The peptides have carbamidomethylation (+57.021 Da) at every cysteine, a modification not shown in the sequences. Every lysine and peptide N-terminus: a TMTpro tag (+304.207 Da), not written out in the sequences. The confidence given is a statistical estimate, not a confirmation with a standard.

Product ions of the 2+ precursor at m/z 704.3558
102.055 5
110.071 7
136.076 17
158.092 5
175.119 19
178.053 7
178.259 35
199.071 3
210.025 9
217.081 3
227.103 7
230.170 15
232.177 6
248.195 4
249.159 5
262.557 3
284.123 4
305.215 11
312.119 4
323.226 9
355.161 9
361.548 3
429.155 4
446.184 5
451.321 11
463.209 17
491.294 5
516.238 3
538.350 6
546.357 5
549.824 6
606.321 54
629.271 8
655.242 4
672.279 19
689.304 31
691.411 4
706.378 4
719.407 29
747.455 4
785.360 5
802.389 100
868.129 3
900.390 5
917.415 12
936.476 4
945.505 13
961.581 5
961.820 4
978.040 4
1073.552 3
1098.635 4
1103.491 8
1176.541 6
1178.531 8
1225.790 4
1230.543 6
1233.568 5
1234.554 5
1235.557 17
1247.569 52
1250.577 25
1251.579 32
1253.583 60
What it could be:
1. WDIPEQCR (prob. 99%)
Mods: only the fixed ones
Elemental formula: C55[13C]7H95N15[15N]2O18S
Precursor mass error: +2.4 ppm
Matched intensity: 45%
Cleavages seen: 6 of 7
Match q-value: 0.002
Protein's organism: Mus musculus
Order not shown by the fragments: P4-E5
Matched peaks: 102.055 imm E; 158.092 y1-NH3; 175.119 y1; 227.103 internal PE; 305.215 whole tag; 355.161 internal PEQ; 446.184 y3-NH3; 463.209 y3; 491.294 b1; 606.321 b2; 672.279 y5-NH3; 689.304 y5; 691.411 a3; 719.407 b3; 785.360 y6-NH3; 802.389 y6; 900.390 y7-NH3; 917.415 y7; 945.505 b5; 1073.552 b6

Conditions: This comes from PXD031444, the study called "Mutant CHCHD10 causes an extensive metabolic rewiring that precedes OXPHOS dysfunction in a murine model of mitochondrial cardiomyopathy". Organism of origin: Mus musculus. Experimental condition: material: heart. Proteins were proteolysed with trypsin. For these measurements the instrument was Orbitrap Fusion Lumos and fragmentation was done by HCD.